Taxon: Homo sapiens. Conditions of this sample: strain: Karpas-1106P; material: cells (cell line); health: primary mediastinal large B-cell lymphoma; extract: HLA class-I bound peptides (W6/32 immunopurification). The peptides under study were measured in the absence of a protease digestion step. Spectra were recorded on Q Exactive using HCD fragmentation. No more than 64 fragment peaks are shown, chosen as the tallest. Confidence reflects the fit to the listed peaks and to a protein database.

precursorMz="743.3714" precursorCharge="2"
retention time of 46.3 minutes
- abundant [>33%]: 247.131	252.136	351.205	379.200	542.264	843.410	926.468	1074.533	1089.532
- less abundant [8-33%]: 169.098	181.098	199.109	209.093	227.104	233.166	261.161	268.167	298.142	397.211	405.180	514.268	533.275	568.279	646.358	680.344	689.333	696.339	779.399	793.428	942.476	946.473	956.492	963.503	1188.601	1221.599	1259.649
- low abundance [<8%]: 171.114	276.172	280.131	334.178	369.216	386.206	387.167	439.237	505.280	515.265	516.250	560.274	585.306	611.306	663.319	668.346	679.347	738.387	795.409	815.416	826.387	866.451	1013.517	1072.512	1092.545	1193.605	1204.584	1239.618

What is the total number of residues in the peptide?
A total of 12 residues.

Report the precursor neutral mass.
1484.728 Da, i.e. (m/z − 1.00728) × 2.

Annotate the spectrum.
mz,ion
379.200,b4-H2O
1089.532,y8
1074.533,b9-H2O
926.468,y7
542.264,b5-H2O
247.131,y2
779.399,y6
533.275,internal FKEQ
1221.599,b10-H2O
946.473,b8-H2O
233.166,internal FL-CO
209.093,b2-H2O
199.109,a2
298.142,b3
261.161,internal FL
689.333,b6-H2O
1188.601,y9
169.098,internal PA
568.279,internal YFKE
397.211,b4
227.104,b2
1259.649,y10
405.180,internal EQF
268.167,internal PAV
387.167,internal EQF-H2O
1239.618,b10
668.346,b11-NH3++
276.172,internal FK
280.131,b3-H2O
171.114,internal AV
1072.512,y8-NH3
386.206,internal KEQ
1092.545,b9
369.216,a4
560.274,b5
439.237,internal YFK
611.306,b10-H2O++
334.178,internal AVY

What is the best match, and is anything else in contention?
1. EPAVYFKEQFLD [0.99]